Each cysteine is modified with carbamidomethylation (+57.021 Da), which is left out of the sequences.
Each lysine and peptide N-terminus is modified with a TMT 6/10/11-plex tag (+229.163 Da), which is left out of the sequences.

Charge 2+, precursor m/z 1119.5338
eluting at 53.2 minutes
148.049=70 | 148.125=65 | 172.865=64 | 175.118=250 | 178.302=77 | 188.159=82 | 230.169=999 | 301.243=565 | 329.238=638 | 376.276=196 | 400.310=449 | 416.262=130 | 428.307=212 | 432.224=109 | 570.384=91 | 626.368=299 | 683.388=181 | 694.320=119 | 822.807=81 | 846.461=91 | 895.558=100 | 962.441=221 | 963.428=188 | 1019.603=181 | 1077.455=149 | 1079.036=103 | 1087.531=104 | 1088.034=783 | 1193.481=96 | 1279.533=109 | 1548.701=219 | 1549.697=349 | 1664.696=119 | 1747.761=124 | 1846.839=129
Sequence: VVM[Oxidation]DGVISDDECQELQR (confidence 99%)
PTMs: oxidation on M3
Formula: C88[13C]4H153N24[15N]O35S2
Calculated mass: 2237.0507 Da
Explained intensity: 64%
Cleavages seen: 9 of 16
Source protein: Prolyl 3-hydroxylase 1 (P3h1, Q3V1T4)
Precursor neutral mass: 2237.053 Da
Annotated peaks: 175.118 y1 | 416.262 y3 | 962.441 y7 | 1077.455 y8 | 1279.533 y10 | 1548.701 y13 | 329.238 b1 | 428.307 b2 | 846.461 b6 | 626.368 b4-64 | 683.388 b5-64 | 301.243 a1 | 400.310 a2 | 1087.531 precursor-64^2 | 230.169 intact tag | 1549.697 y13 iso1

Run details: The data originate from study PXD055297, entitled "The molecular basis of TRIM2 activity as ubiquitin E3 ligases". The study covers Homo sapiens and Mus musculus. The sample: method: TMT isobaric labelling, high pH reversed-phase fractionation, nanoLC-MS/MS DDA; fraction: fraction 7. Cleavage enzyme: trypsin. Fragment ions were generated by HCD.